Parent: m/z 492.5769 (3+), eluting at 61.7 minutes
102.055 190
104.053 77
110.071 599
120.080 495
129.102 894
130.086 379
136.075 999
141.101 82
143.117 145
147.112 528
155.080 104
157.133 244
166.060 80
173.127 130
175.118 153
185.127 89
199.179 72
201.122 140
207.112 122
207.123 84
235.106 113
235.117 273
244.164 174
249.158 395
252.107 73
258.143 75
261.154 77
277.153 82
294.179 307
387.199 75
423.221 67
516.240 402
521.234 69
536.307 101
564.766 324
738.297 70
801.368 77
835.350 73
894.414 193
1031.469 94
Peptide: LYAPHNDEIEFK
Estimated confidence: confident, 99%
Modifications: none
Chemical formula: C68H98N16O21
Matched intensity: 77%
Bonds covered: 8 of 11
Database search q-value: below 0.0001
Order not fixed by the main ion series: L1-Y2, N6-E8
Identified fragments:
- imm. E, 102.055
- imm. H, 110.071
- imm. F, 120.080
- y1-H2O, 129.102
- y1-NH3, 130.086
- imm. Y, 136.075
- y1, 147.112
- internal YA-CO, 207.112
- internal PH-CO, 207.123
- internal YA, 235.106
- internal PH, 235.117
- a2, 249.158
- internal HN, 252.107
- b2, 277.153
- y2, 294.179
- y3, 423.221
- y8^2+, 516.240
- y4, 536.307
- y9^2+, 564.766
- y7, 894.414
- y8, 1031.469

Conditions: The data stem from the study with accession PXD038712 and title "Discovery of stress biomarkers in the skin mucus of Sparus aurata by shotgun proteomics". Material from Sparus aurata was analysed. Conditions of this sample: material: skin mucus; treatment: hypoxia. Digestion enzyme: trypsin. Spectra from Q Exactive.